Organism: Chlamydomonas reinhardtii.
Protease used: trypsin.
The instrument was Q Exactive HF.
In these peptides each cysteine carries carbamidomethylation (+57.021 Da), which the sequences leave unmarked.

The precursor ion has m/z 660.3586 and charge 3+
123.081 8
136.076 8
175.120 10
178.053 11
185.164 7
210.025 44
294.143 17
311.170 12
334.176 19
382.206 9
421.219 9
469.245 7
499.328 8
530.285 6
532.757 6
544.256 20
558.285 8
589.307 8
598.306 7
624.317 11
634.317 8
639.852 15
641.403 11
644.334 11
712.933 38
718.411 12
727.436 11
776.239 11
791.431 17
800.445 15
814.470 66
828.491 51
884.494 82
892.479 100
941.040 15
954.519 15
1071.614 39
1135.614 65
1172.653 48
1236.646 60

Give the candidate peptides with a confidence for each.
NPVAYVVTGSVTEVLM(ox)KR
Confidence: very high, 99%

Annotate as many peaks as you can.
136.076  imm. Y
175.120  y1
294.143  b3-NH3
311.170  b3
334.176  int VAY
382.206  b4
499.328  y4-CH4SO
644.334  b6
727.436  y6-CH4SO
791.431  y6
828.491  y7-CH4SO
884.494  y16^2
892.479  y7
1071.614  y10-CH4SO
1135.614  y10
1172.653  y11-CH4SO
1236.646  y11

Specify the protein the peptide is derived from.
Phospholipid/glycerol acyltransferase domain-containing protein (CHLRE_05g248150v5, A0A2K3DS05), residues 189 to 206.

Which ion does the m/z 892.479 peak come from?
The peak at m/z 892.479 comes from y7, that is, the last 7 residues (TEVLMKR), charge 1+.

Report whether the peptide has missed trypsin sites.
1 in total, after K17.

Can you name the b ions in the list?
b3, b4 and b6.